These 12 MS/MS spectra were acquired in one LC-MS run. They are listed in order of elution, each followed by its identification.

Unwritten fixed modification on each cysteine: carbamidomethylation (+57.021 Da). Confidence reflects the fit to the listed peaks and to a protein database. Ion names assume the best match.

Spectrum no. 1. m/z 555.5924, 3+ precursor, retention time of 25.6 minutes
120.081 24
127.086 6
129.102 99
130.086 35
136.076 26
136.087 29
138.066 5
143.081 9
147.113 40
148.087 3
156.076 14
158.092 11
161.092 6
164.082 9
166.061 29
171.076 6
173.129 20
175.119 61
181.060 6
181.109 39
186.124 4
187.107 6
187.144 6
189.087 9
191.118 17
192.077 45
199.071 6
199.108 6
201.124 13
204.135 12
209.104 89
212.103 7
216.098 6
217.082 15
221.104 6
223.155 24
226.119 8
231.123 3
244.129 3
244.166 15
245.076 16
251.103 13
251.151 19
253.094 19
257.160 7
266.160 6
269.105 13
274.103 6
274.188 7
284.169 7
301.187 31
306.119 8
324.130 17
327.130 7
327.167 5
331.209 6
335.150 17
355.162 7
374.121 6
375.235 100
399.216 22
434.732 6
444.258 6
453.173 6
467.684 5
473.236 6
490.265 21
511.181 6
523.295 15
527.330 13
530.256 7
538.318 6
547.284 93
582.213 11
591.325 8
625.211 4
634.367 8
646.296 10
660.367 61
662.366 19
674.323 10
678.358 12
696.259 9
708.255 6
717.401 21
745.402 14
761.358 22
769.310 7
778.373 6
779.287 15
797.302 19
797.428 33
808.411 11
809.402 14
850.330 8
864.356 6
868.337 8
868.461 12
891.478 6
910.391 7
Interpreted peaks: y1-NH3 at 158.092 | int. TV-CO at 173.129 | y1 at 175.119 | a2 at 181.109 | int. DT-CO at 189.087 | int. DT-H2O at 199.071 | int. TV at 201.124 | b2 at 209.104 | int. NT at 216.098 | int. DT at 217.082 | int. HI-CO at 223.155 | int. DE at 245.076 | int. HI at 251.151 | int. HD at 253.094 | y2-NH3 at 257.160 | int. GDT at 274.103 | y2 at 274.188 | b3-H2O at 306.119 | b3 at 324.130 | int. DEE at 374.121 | y3 at 375.235 | y7^2+ at 399.216 | y8^2+ at 434.732 | b4 at 453.173 | y4-NH3 at 473.236 | y4 at 490.265 | int. HDEE at 511.181 | y5-NH3 at 530.256 | y5 at 547.284 | b5 at 582.213 | y6 at 660.367 | b6 at 696.259 | a7 at 769.310 | b7 at 797.302 | y7 at 797.428 | b8-H2O at 850.330 | b8 at 868.337 | y8 at 868.461
Sequence: AHDEENTAHIGDTVR
Confidence in the match: 99%
Runners-up: none

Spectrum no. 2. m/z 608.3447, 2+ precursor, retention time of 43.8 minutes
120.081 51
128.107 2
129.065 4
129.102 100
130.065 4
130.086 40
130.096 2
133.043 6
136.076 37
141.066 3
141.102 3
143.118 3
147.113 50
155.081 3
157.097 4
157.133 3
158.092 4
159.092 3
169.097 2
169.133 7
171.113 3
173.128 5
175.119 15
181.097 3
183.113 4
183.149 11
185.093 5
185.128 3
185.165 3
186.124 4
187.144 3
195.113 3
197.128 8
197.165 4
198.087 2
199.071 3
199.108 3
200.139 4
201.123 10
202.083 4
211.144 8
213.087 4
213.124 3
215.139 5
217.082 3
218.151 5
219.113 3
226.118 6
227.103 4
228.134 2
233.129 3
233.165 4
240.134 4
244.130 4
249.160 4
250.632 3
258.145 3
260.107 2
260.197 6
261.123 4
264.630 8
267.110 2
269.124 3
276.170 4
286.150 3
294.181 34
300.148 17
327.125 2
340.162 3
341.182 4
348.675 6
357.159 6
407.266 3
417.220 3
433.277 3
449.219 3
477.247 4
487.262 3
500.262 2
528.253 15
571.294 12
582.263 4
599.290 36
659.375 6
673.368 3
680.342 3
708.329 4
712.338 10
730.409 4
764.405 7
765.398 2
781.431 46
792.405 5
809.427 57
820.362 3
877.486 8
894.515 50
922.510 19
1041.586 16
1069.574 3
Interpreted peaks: F immonium at 120.081 | y1-H2O at 129.102 | y1-NH3 at 130.086 | y1 at 147.113 | b2-NH3 at 269.124 | y2-H2O at 276.170 | b2 at 286.150 | y2 at 294.181 | b5^2+ at 300.148 | b6-NH3^2+ at 340.162 | b6^2+ at 348.675 | y3 at 407.266 | b4 at 528.253 | a5 at 571.294 | b5-NH3 at 582.263 | b5 at 599.290 | a7 at 781.431 | b7-NH3 at 792.405 | b7 at 809.427 | a8 at 894.515 | b8 at 922.510 | a9 at 1041.586 | b9 at 1069.574
Sequence: RENQAPLIFK
Confidence in the match: 99%
Runners-up: none

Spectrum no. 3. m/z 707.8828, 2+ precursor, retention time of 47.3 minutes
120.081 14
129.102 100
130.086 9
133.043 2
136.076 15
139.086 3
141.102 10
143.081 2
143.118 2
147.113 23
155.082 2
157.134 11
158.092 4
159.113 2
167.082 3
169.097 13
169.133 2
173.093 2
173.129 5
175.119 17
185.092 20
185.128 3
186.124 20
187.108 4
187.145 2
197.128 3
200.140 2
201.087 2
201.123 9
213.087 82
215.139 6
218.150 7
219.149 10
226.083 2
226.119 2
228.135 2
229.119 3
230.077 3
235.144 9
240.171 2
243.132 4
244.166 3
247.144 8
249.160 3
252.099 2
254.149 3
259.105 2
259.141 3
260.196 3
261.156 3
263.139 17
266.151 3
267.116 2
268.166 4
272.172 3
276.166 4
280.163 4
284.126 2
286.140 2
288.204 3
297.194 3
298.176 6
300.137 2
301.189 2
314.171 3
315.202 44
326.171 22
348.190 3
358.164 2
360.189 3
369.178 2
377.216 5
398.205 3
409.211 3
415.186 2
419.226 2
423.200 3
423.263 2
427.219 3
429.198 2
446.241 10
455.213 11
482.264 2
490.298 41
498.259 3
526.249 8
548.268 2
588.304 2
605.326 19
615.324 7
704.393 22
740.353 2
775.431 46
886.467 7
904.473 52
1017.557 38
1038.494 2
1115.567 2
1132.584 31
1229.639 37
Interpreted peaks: y1-NH3 at 158.092 | b2-NH3 at 169.097 | y1 at 175.119 | b2 at 186.124 | y2-NH3 at 259.141 | b3-NH3 at 266.151 | y2 at 276.166 | int. AVD at 286.140 | int. IEA at 314.171 | int. PDI at 326.171 | y3-NH3 at 360.189 | y3 at 377.216 | b4 at 398.205 | int. DIEA at 429.198 | int. PDIE at 455.213 | y4 at 490.298 | int. PDIEA at 526.249 | y5-NH3 at 588.304 | y5 at 605.326 | y11^2+ at 615.324 | y6 at 704.393 | y7 at 775.431 | y8-H2O at 886.467 | y8 at 904.473 | y9 at 1017.557 | y10-NH3 at 1115.567 | y10 at 1132.584 | y11 at 1229.639
Sequence: GKPDIEAVDLTTR
Confidence in the match: 99%
Runners-up: none

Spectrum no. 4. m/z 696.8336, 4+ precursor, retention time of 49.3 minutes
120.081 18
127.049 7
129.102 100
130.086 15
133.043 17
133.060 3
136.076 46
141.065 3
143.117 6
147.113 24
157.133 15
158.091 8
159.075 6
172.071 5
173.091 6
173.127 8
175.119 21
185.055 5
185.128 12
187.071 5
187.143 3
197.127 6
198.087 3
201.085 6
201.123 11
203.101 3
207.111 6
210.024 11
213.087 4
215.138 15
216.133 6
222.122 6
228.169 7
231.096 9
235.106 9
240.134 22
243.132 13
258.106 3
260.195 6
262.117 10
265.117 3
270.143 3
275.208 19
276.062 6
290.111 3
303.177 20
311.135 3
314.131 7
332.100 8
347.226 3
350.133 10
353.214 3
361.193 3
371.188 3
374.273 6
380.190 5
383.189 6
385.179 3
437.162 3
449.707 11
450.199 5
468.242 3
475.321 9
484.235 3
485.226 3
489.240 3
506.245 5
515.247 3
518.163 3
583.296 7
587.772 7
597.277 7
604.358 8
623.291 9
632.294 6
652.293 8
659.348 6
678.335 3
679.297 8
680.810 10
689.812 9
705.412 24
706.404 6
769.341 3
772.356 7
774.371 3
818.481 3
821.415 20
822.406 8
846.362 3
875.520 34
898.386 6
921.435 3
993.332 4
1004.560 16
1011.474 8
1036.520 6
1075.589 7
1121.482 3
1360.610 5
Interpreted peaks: F immonium at 120.081 | y1-H2O at 129.102 | y1-NH3 at 130.086 | C(cam) immonium at 133.043 | Y immonium at 136.076 | y1 at 147.113 | b2-H2O at 240.134 | int. AEG at 258.106 | y2 at 275.208 | int. CGN at 332.100 | int. YAD at 350.133 | y6^2+ at 353.214 | int. AEGL at 371.188 | y3 at 374.273 | int. HEI at 380.190 | b4-NH3 at 385.179 | b8-H2O^2+ at 449.707 | b8-NH3^2+ at 450.199 | y4 at 475.321 | b5-H2O at 485.226 | b9-H2O^2+ at 506.245 | b9^2+ at 515.247 | b10-H2O^2+ at 587.772 | y5 at 604.358 | b11-H2O^2+ at 623.291 | b11^2+ at 632.294 | b12-H2O^2+ at 680.810 | b12^2+ at 689.812 | y6 at 705.412 | y7 at 818.481 | b15-H2O^2+ at 846.362 | y8 at 875.520 | b8-H2O at 898.386 | y9 at 1004.560 | b9-H2O at 1011.474 | y10 at 1075.589 | b12-H2O at 1360.610
Sequence: EKGSTFHEIYADCGNAEGLTETVKK
Confidence in the match: 99%
Runners-up: none

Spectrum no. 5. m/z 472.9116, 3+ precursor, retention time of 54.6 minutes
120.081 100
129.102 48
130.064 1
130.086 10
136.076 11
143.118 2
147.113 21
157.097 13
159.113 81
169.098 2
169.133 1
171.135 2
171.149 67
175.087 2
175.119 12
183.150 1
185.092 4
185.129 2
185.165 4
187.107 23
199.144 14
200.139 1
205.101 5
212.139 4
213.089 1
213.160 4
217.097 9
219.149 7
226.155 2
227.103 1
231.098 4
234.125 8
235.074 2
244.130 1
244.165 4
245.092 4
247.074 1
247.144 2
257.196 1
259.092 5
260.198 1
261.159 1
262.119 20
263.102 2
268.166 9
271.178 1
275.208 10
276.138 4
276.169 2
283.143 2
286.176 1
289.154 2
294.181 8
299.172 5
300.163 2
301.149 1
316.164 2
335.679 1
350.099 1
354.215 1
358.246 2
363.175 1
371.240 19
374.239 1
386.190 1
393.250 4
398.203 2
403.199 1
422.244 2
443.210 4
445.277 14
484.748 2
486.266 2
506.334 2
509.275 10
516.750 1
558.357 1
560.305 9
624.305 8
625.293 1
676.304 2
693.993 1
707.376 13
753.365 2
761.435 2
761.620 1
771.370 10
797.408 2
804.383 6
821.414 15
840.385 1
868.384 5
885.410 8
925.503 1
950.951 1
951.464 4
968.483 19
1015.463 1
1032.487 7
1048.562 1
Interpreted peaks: F immonium at 120.081 | y1-H2O at 129.102 | y1-NH3 at 130.086 | y1 at 147.113 | a2 at 171.149 | b2 at 199.144 | y2-H2O at 257.196 | b3-H2O at 268.166 | y2 at 275.208 | b3 at 286.176 | int. DSM(+15.99) at 350.099 | y3-CH4SO at 358.246 | y6^2+ at 386.190 | y3 at 422.244 | y7^2+ at 443.210 | y4-CH4SO at 445.277 | y8-CH4SO^2+ at 484.748 | y4 at 509.275 | y8^2+ at 516.750 | y5-CH4SO at 560.305 | y5 at 624.305 | y6-CH4SO at 707.376 | y6-H2O at 753.365 | y6 at 771.370 | y7-CH4SO at 821.414 | y7-NH3 at 868.384 | y7 at 885.410 | y8-CH4SO at 968.483 | y8-NH3 at 1015.463 | y8 at 1032.487
Sequence: VVSVFNFDSM(+15.99)KK
Confidence in the match: 99%
Runners-up: none

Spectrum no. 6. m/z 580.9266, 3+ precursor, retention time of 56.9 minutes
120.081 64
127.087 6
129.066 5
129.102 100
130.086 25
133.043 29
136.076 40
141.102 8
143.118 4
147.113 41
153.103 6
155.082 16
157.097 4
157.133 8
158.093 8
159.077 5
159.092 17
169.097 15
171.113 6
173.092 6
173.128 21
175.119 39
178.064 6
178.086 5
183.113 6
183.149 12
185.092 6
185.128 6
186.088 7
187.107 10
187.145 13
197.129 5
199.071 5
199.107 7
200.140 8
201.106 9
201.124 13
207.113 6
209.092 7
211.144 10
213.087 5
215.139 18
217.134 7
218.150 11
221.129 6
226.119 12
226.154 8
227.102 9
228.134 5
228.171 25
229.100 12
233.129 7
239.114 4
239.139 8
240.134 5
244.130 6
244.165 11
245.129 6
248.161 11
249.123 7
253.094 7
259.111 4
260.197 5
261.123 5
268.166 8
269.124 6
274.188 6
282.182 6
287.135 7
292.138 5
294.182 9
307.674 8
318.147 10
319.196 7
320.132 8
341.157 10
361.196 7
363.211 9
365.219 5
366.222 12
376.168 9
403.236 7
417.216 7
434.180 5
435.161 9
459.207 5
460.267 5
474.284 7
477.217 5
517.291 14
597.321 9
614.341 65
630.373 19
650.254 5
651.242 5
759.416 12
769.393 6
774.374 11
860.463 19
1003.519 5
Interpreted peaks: F immonium at 120.081 | C(cam) immonium at 133.043 | y1-NH3 at 158.093 | W immonium at 159.092 | y1 at 175.119 | b2-H2O at 226.119 | b2-NH3 at 227.102 | b2 at 244.130 | y2 at 274.188 | y5^2+ at 307.674 | int. PMF at 376.168 | y3 at 460.267 | int. PMFT at 477.217 | y4 at 517.291 | y5-NH3 at 597.321 | y5 at 614.341 | y6 at 774.374
Sequence: DKPMFTSCCPGWVR
Confidence in the match: 99%
Runners-up: none

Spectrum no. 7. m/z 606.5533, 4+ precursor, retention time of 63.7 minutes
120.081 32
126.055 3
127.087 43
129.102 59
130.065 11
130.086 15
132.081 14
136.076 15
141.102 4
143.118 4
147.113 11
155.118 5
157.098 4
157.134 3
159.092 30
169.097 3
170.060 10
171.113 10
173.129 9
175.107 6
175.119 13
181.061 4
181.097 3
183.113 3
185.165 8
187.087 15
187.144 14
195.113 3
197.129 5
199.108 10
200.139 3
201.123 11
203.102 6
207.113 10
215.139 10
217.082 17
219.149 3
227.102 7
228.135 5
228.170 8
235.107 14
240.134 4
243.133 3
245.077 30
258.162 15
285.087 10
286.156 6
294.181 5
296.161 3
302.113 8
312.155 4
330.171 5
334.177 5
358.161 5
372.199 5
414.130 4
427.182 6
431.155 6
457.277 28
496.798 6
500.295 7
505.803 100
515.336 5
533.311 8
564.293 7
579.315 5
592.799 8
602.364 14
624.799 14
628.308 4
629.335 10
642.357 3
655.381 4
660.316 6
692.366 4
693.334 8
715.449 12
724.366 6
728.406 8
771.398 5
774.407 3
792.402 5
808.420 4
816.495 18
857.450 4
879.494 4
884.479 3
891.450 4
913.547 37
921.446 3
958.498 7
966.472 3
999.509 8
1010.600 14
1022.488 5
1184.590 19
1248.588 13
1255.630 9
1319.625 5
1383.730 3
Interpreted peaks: F immonium at 120.081 | W immonium at 159.092 | y1 at 175.119 | a2 at 258.162 | b2 at 286.156 | y3-CH4SO at 372.199 | y4-CH4SO at 500.295 | y4 at 564.293 | y10-CH4SO^2+ at 592.799 | y10^2+ at 624.799 | y5-CH4SO at 629.335 | y11^2+ at 660.316 | y12-CH4SO^2+ at 692.366 | y5 at 693.334 | y12^2+ at 724.366 | y6-CH4SO at 728.406 | y6 at 792.402 | y7-CH4SO at 857.450 | y7 at 921.446 | y8-CH4SO at 958.498 | y8 at 1022.488 | y10-CH4SO at 1184.590 | y10 at 1248.588 | b11-NH3 at 1255.630 | y11 at 1319.625 | y12-CH4SO at 1383.730
Sequence: VWDEISFVKAPETEVEKM(+15.99)NR
Confidence in the match: 99%
Runners-up: none

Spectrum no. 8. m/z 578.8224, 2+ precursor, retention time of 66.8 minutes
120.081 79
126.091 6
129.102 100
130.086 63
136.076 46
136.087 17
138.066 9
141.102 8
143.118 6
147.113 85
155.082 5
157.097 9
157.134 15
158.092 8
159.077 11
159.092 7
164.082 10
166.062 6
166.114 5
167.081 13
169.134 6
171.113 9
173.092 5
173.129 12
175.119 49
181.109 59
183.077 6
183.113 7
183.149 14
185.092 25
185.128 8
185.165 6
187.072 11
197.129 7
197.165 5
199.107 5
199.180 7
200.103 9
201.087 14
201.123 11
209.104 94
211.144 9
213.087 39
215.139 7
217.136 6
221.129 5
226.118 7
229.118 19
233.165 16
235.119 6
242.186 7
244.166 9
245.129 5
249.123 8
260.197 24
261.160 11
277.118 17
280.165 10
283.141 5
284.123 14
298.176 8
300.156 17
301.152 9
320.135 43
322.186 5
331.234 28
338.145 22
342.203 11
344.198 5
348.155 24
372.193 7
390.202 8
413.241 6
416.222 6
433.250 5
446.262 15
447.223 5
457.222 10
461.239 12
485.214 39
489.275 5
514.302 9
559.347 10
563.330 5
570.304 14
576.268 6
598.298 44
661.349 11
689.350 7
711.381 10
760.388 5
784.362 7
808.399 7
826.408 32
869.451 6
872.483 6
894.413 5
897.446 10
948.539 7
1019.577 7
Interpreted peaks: F immonium at 120.081 | y1-H2O at 129.102 | y1-NH3 at 130.086 | y1 at 147.113 | int. AL-CO at 157.134 | int. DA-CO at 159.077 | int. AE-CO at 173.092 | a2 at 181.109 | int. AE-H2O at 183.077 | int. AL at 185.128 | int. DA at 187.072 | int. AE at 201.087 | int. LD-CO at 201.123 | b2 at 209.104 | int. LD at 229.118 | int. FI-CO at 233.165 | y2-H2O at 242.186 | int. EF-CO at 249.123 | y2 at 260.197 | int. FI at 261.160 | int. EF at 277.118 | int. LDA at 300.156 | b3-H2O at 320.135 | y3 at 331.234 | b3 at 338.145 | int. ILD at 342.203 | int. AEF at 348.155 | int. EFI-H2O at 372.193 | int. EFI at 390.202 | int. ILDA at 413.241 | y4 at 446.262 | a4 at 457.222 | int. AEFI at 461.239 | b4 at 485.214 | y5 at 559.347 | prec-NH3^2+ at 570.304 | b5 at 598.298 | b6 at 711.381 | b7-H2O at 808.399 | b7 at 826.408 | a8 at 869.451 | b8 at 897.446 | y8 at 948.539 | y9 at 1019.577
Sequence: HAEFILDALK
Confidence in the match: 99%
Runners-up: none

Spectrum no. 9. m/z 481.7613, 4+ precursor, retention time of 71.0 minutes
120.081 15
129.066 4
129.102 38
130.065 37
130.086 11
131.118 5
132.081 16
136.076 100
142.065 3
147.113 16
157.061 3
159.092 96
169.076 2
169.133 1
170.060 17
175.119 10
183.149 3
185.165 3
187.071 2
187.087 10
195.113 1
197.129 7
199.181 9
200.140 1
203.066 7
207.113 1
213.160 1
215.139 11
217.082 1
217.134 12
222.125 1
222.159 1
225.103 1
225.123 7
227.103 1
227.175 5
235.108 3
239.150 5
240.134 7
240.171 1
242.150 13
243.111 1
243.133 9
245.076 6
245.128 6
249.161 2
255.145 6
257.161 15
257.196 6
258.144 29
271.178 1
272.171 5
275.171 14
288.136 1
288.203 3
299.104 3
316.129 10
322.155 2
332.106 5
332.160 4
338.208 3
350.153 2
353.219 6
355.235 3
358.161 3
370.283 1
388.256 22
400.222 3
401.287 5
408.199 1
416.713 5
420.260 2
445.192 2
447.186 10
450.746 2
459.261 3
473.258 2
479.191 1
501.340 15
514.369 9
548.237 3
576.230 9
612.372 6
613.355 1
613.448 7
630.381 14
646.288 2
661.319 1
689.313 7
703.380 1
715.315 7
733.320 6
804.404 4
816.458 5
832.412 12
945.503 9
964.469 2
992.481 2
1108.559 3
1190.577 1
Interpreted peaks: F immonium at 120.081 | b2^2+ at 129.102 | y1-NH3 at 130.086 | Y immonium at 136.076 | y1 at 147.113 | W immonium at 159.092 | int. IL-CO at 199.181 | int. SD at 203.066 | int. FS-CO at 207.113 | int. EL-CO at 215.139 | int. DE-CO at 217.082 | int. PF-CO at 217.134 | int. EL-H2O at 225.123 | int. IL at 227.175 | int. FS at 235.108 | b2-NH3 at 240.171 | int. LQ at 242.150 | int. EL at 243.133 | int. DE at 245.076 | int. PF at 245.128 | y2-H2O at 257.161 | b2 at 257.196 | y2-NH3 at 258.144 | y2 at 275.171 | int. WE-CO at 288.136 | int. WE at 316.129 | int. SDE at 332.106 | int. PFS at 332.160 | int. ILQ at 355.235 | int. DEL at 358.161 | y3 at 388.256 | y6-NH3^2+ at 400.222 | b7-NH3^2+ at 408.199 | b7^2+ at 416.713 | int. SDEL at 445.192 | int. PFSD at 447.186 | b8^2+ at 473.258 | int. YWE at 479.191 | y4 at 501.340 | int. PFSDE at 576.230 | y5-H2O at 612.372 | y5-NH3 at 613.355 | y5 at 630.381 | int. PFSDEL at 689.313 | b6 at 703.380 | y6 at 816.458 | b7 at 832.412 | b8 at 945.503 | b9 at 1108.559
Sequence: KKPFSDELYWEILQK
Confidence in the match: 99%
Runners-up: none

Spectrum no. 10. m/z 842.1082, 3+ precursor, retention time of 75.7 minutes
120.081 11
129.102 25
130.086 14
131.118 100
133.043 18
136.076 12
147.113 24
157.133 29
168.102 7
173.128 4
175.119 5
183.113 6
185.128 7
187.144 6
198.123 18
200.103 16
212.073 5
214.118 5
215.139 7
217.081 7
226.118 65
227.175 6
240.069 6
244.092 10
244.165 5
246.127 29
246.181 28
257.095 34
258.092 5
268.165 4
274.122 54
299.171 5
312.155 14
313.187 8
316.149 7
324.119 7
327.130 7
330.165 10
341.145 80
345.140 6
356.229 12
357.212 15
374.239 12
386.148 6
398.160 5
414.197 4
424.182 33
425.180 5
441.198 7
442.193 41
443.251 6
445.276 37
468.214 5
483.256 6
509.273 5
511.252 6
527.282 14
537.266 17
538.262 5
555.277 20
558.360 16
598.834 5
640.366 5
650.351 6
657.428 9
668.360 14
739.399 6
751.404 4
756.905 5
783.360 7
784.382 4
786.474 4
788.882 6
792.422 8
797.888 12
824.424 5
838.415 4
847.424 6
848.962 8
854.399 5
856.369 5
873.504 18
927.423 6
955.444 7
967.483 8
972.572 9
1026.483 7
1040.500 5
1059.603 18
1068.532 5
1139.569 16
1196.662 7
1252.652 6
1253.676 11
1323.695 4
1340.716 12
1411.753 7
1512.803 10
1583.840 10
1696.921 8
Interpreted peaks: y1-H2O at 129.102 | y1-NH3 at 130.086 | C(cam) immonium at 133.043 | y1 at 147.113 | a2 at 246.127 | y2 at 246.181 | b2 at 274.122 | int. AQV at 299.171 | int. DTI-H2O at 312.155 | int. IAQ at 313.187 | int. VSE at 316.149 | int. QDT-H2O at 327.130 | int. DTI at 330.165 | int. PQD at 341.145 | int. QDT at 345.140 | y3-H2O at 356.229 | y3-NH3 at 357.212 | y3 at 374.239 | int. CPQ at 386.148 | int. PQDT at 442.193 | int. DTIL at 443.251 | y4 at 445.276 | int. PQDTI at 555.277 | y5 at 558.360 | y11^2+ at 598.834 | y6 at 657.428 | int. PQDTIL at 668.360 | y15^2+ at 756.905 | y7 at 786.474 | y16^2+ at 792.422 | y17^2+ at 848.962 | y8 at 873.504 | y9 at 972.572 | y10 at 1059.603 | y11 at 1196.662 | y12 at 1253.676 | y13-NH3 at 1323.695 | y13 at 1340.716 | y14 at 1411.753 | y15 at 1512.803 | y16 at 1583.840 | y17 at 1696.921
Sequence: ICPQDTILATASGHSVSEVIAQVK
Confidence in the match: 99%
Runners-up: none

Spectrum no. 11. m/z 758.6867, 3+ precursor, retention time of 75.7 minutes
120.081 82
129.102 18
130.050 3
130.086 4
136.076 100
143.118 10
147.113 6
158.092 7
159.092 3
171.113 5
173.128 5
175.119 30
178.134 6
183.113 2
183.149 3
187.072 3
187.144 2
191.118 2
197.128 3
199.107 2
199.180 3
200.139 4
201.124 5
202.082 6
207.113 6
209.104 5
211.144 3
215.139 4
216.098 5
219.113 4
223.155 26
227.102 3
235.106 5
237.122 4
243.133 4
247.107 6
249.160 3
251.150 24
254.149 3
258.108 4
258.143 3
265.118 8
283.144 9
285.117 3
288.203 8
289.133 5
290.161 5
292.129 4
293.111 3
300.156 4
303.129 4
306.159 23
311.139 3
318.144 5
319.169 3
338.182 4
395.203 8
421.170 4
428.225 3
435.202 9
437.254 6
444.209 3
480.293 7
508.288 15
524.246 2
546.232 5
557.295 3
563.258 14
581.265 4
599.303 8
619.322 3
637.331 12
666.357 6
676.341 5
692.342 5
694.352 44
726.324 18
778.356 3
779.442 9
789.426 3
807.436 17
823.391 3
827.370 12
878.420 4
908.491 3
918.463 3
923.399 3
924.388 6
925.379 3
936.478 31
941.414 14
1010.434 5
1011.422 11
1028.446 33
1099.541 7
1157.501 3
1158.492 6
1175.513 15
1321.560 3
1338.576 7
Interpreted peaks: F immonium at 120.081 | Y immonium at 136.076 | int. GL-CO at 143.118 | y1-NH3 at 158.092 | int. GL at 171.113 | int. IS-CO at 173.128 | y1 at 175.119 | int. IS-H2O at 183.113 | int. EG at 187.072 | int. IS at 201.124 | int. SN at 202.082 | int. FS-CO at 207.113 | int. LE-CO at 215.139 | int. NT at 216.098 | a2 at 223.155 | int. FS at 235.106 | int. TY-CO at 237.122 | int. LE at 243.133 | int. TY-H2O at 247.107 | b2 at 251.150 | int. QE at 258.108 | int. ISG at 258.143 | int. TY at 265.118 | int. YF-CO at 283.144 | int. SNT-H2O at 285.117 | y2-NH3 at 289.133 | int. YQ at 292.129 | int. EY at 293.111 | int. GLE at 300.156 | int. SNT at 303.129 | y2 at 306.159 | int. YF at 311.139 | b6^2+ at 319.169 | b3 at 338.182 | b4 at 395.203 | int. YQE at 421.170 | y3 at 435.202 | a5 at 480.293 | b5 at 508.288 | y4-NH3 at 546.232 | y4 at 563.258 | b6-H2O at 619.322 | b6 at 637.331 | a7 at 666.357 | b7-H2O at 676.341 | b7 at 694.352 | y5 at 726.324 | a8 at 779.442 | b8-H2O at 789.426 | b8 at 807.436 | y6 at 827.370 | b9-H2O at 918.463 | y7-H2O at 923.399 | y7-NH3 at 924.388 | b9 at 936.478 | y7 at 941.414 | y8-H2O at 1010.434 | y8-NH3 at 1011.422 | y8 at 1028.446 | b10 at 1099.541 | y9-H2O at 1157.501 | y9-NH3 at 1158.492 | y9 at 1175.513 | y10-NH3 at 1321.560 | y10 at 1338.576
Sequence: HISGLEGIEYFSNTYQEMR
Confidence in the match: 99%
Runners-up: none

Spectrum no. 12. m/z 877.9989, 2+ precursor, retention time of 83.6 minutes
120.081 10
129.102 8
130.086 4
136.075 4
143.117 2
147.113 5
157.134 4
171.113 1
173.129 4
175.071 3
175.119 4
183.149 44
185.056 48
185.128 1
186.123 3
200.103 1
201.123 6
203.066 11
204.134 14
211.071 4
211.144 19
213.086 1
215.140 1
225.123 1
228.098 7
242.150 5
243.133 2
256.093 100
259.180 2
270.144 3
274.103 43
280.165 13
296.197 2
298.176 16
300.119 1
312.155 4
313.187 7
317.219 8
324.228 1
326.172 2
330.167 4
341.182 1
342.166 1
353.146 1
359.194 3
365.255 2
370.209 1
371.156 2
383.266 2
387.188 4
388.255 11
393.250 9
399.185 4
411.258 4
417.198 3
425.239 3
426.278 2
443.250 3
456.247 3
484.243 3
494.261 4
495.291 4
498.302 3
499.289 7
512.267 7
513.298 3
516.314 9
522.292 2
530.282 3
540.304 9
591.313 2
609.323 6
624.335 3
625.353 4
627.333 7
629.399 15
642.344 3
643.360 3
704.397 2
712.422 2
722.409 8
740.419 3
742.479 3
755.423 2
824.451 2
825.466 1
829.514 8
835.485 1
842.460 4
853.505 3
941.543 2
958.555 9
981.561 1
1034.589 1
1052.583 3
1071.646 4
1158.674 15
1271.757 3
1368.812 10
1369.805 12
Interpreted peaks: y1-H2O at 129.102 | y1-NH3 at 130.086 | int. LG-CO at 143.117 | y1 at 147.113 | int. AL-CO at 157.134 | int. LG at 171.113 | int. IS-CO at 173.129 | a2 at 175.071 | int. LP-CO at 183.149 | b2-H2O at 185.056 | int. AL at 185.128 | y2-H2O at 186.123 | int. QA at 200.103 | int. IS at 201.123 | b2 at 203.066 | y2 at 204.134 | int. LP at 211.144 | int. IE-CO at 215.140 | int. IE-H2O at 225.123 | int. LQ at 242.150 | int. IE at 243.133 | b3-H2O at 256.093 | b3 at 274.103 | int. PIS-H2O at 280.165 | int. PIS at 298.176 | int. SIE-H2O at 312.155 | int. LQA at 313.187 | y3 at 317.219 | int. LPI at 324.228 | int. SIE at 330.167 | a4 at 359.194 | int. QALG at 370.209 | b4 at 387.188 | y4 at 388.255 | int. LPIS at 411.258 | int. SIES at 417.198 | int. ISIE at 443.250 | a5 at 456.247 | b5 at 484.243 | y5-NH3 at 499.289 | y5 at 516.314 | int. PISIE at 540.304 | int. PISIES at 627.333 | y6 at 629.399 | y7 at 742.479 | y8 at 829.514 | y9 at 958.555 | y10 at 1071.646 | y11 at 1158.674 | y12 at 1271.757 | y13 at 1368.812 | y13 13C at 1369.805
Sequence: DSALPISIESILQALGK
Confidence in the match: 99%
Runners-up: none

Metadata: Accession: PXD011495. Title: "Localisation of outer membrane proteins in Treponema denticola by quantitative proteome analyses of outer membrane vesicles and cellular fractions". Species of origin: Treponema denticola ATCC 35405. The sample: strain: ATCC 35405. Proteins were subjected to digestion with trypsin. Instrument | Q Exactive.